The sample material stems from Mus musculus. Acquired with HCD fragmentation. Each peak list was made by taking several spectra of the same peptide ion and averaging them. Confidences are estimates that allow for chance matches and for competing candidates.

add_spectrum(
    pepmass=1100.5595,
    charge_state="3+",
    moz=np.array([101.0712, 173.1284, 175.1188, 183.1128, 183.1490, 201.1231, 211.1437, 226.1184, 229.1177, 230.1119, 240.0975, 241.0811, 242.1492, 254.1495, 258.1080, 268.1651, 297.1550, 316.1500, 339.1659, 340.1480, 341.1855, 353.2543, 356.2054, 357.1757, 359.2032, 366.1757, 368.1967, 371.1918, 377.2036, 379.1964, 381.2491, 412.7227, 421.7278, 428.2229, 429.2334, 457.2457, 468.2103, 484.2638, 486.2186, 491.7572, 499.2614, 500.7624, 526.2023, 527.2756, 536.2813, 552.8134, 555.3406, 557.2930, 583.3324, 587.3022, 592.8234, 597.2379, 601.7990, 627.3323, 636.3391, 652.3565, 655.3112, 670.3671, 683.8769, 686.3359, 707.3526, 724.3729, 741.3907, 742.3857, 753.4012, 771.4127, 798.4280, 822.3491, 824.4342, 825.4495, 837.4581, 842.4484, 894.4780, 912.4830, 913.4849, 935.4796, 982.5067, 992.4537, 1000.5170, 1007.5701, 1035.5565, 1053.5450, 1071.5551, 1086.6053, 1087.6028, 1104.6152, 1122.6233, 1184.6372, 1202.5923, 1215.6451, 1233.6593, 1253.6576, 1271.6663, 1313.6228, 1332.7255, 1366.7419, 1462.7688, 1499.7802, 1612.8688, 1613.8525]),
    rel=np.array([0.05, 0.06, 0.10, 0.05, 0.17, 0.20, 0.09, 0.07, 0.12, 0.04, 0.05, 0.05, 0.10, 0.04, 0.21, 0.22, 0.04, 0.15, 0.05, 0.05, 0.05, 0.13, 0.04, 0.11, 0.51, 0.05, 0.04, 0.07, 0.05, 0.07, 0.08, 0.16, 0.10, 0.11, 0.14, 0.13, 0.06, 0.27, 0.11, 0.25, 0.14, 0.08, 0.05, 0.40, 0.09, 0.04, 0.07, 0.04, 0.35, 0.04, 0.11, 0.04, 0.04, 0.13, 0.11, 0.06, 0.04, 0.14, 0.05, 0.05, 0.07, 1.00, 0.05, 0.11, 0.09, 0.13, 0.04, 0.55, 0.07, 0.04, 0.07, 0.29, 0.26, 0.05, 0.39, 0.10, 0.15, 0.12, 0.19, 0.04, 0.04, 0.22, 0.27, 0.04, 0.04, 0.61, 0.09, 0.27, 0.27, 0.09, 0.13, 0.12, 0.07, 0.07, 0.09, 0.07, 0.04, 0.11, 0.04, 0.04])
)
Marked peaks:
mz,ion
175.1188,y1 +R
359.2032,y3 +PS
526.2023,y4 +S[Phospho]
597.2379,y5 +A
822.3491,y7 +PQ
992.4537,y9 +GL
1202.5923,y11 +PL
601.7990,y11^2+
356.2054,b3 +[iTRAQ4plex]-GPG
484.2638,b4 +Q
583.3324,b5 +V
670.3671,b6 +S
771.4127,b7 +T
842.4484,b8 +A
913.4849,b9 +A
1000.5170,b10 +S
1071.5551,b11 +A
1184.6372,b12 +L
1271.6663,b13 +S
1499.7802,b15 +LD
1612.8688,b16 +L
428.2229,y4-H3PO4
499.2614,y5-H3PO4
724.3729,y7-H3PO4
837.4581,y8-H3PO4
894.4780,y9-H3PO4
1007.5701,y10-H3PO4
1104.6152,y11-H3PO4
552.8134,y11-H3PO4^2+
1233.6593,y12-H3PO4
1313.6228,y12-H2O
1332.7255,y13-H3PO4
652.3565,b6-H2O
753.4012,b7-H2O
824.4342,b8-H2O
982.5067,b10-H2O
1053.5450,b11-H2O
1253.6576,b13-H2O
1366.7419,b14-H2O
555.3406,a5
173.1284,internal-LS-CO
183.1128,internal-LS-H2O
183.1490,internal-PL-CO
201.1231,internal-LS
211.1437,internal-PL
226.1184,internal-PQ
229.1177,internal-LD
230.1119,internal-AAS
240.0975,internal-QE-H2O
242.1492,internal-LQ
258.1080,internal-QE
268.1651,internal-PLG
297.1550,internal-PQA
316.1500,internal-SLD
357.1757,internal-DLQ
371.1918,internal-LQE
381.2491,internal-PLGL
429.2334,internal-LSLD
486.2186,internal-DLQE
101.0712,Q immonium
825.4495,b8-H2O iso1
1613.8525,b16 iso1
Rank 1: [iTRAQ4plex]-GPGQVSTAASALSLDLQEVEPLGLPQAS[Phospho]PSR (98%)
Chemical formula: C136[13C]3H232N38[15N]O51P
Backbone bonds with an ion: 20 of 30
Source protein: Enhancer of mRNA-decapping protein 4 (Edc4, Q3UJB9)
Position in protein: 700-730
Residues the ladder does not order: G1-G3, L14-D15, Q17-E20, P21-L22, G23-L24, P25-Q26, P29-S30